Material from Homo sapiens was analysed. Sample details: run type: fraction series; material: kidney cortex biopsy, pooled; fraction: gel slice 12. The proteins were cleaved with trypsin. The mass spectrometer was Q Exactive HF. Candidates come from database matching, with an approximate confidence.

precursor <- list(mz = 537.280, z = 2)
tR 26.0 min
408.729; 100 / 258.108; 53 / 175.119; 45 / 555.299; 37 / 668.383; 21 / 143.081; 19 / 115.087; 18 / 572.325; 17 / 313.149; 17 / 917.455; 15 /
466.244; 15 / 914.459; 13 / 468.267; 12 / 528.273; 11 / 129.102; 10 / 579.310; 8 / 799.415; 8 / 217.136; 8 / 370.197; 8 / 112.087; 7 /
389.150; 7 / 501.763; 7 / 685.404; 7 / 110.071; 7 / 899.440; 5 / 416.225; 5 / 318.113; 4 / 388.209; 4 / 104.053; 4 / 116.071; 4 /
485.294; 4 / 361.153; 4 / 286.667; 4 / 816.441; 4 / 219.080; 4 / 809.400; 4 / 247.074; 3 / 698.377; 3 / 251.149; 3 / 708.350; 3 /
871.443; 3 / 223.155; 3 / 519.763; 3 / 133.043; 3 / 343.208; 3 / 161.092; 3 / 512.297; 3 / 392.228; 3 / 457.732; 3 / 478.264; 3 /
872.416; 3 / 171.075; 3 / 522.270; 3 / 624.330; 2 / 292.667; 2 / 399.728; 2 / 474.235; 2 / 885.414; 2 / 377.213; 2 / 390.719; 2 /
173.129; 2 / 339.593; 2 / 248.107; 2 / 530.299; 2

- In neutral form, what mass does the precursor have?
  Multiplying (m/z − 1.00728) by 2 gives a neutral mass of 1072.545 Da.

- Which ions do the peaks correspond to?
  [(175.12, "y1 +R"), (485.29, "y4 +GPR"), (572.33, "y5 +S"), (286.67, "y5 2+"), (685.40, "y6 +L"), (343.21, "y6 2+"), (816.44, "y7 +M"), (408.73, "y7 2+"), (466.24, "y8 2+ +D"), (501.76, "y9 2+ +A"), (143.08, "b2 +AA"), (258.11, "b3 +D"), (389.15, "b4 +M"), (899.44, "b9"), (468.27, "y4-NH3"), (555.30, "y5-NH3"), (668.38, "y6-NH3"), (799.42, "y7-NH3"), (399.73, "y7-H2O 2+"), (914.46, "y8-NH3"), (457.73, "y8-NH3 2+"), (115.09, "a2"), (361.15, "a4"), (871.44, "a9"), (528.27, "parent-H2O 2+"), (219.08, "internal DM-CO"), (247.07, "internal DM"), (318.11, "internal ADM"), (104.05, "immonium M"), (112.09, "immonium R-NH3")]

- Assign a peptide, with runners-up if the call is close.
  AADMLSGPRR (99%)

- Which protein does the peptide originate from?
  Delta-1-pyrroline-5-carboxylate dehydrogenase, mitochondrial (ALDH4A1, P30038), residues 131 to 140.

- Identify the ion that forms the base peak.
  The signal at m/z 408.729 corresponds to y7 2+, namely the last 7 residues (MLSGPRR), charge 2+.

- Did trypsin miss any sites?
  Yes, 1; the enzyme did not cut after R9.

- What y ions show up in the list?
  y1, y4, y5, y6, y7, y8 and y9.